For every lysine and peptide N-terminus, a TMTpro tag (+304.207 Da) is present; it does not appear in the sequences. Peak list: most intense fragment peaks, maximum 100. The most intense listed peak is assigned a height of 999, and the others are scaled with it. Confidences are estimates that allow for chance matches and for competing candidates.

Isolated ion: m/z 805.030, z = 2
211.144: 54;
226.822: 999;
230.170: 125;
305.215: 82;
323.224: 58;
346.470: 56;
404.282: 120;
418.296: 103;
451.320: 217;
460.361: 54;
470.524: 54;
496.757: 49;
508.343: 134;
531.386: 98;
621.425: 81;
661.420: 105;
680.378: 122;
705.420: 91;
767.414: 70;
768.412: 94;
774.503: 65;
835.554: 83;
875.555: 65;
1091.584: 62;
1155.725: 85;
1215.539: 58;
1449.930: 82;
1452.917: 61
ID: VGSIITILGK
Confidence: 99%
Matched intensity: 29%; Bonds covered: 7 of 9; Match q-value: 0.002; Source protein: Putative ferrous iron transport protein A (feoA, Q6MLY7); Species: Bdellovibrio bacteriovorus; Measured neutral mass: 1608.045 Da; Order taken from the database: G2-I4
What each peak is: 305.22 [cleaved tag], 404.28 [b1], 451.32 [y1], 508.34 [y2], 621.43 [y3], 661.42 [b4], 774.50 [b5], 835.55 [y5], 875.56 [b6]

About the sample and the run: Sample: Bdellovibrio bacteriovorus HD100. enzyme=trypsin. The instrument in this experiment was Orbitrap Fusion Lumos.